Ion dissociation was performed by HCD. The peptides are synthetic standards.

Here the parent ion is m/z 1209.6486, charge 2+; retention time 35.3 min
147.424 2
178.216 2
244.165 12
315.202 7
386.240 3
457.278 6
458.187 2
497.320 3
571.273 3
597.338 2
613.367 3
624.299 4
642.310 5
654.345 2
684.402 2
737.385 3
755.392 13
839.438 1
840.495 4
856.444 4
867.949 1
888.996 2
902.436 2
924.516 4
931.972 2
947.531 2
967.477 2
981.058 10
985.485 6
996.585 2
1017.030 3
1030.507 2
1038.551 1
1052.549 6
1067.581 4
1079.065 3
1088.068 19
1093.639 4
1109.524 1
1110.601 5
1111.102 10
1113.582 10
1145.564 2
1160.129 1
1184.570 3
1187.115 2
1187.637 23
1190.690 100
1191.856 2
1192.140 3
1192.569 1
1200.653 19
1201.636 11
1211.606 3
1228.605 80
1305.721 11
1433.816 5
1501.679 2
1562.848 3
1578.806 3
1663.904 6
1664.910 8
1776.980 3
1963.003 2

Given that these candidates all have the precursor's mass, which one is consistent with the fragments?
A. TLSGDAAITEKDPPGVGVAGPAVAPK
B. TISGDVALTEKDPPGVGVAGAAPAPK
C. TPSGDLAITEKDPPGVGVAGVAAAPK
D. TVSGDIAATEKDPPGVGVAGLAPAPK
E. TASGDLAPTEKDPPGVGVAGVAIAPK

C: TPSGDLAITEKDPPGVGVAGVAAAPK. b and y ions matched: 4 for A, 4 for B, 33 for C, 4 for D and 5 for E.

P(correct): 0.98
Identified fragments: 1190.690: y14, 1228.605: b12, 1088.068: b24++, 1200.653: parent-H2O++, 755.392: b8, 244.165: y2, 1305.721: y15, 1111.102: y24++ iso1, 1113.582: b11, 981.058: y21++, 1664.910: y18 iso1, 315.202: y3, 1663.904: y18, 1052.549: b23++, 985.485: b10, 457.278: y5, 642.310: b7, 1433.816: y16, 1110.601: y24++, 856.444: b9, 840.495: y10, 924.516: y20++, 624.299: b7-H2O, 1093.639: y13, 1562.848: y17, 737.385: b8-H2O, 386.240: y4, 1017.030: b22++, 613.367: y7, 1776.980: y19, 571.273: b6, 1578.806: b16, 1079.065: b24-H2O++, 967.477: b10-H2O, 888.996: y19++, 931.972: b20++, 684.402: y8, 996.585: y12, 458.187: b5, 867.949: b18++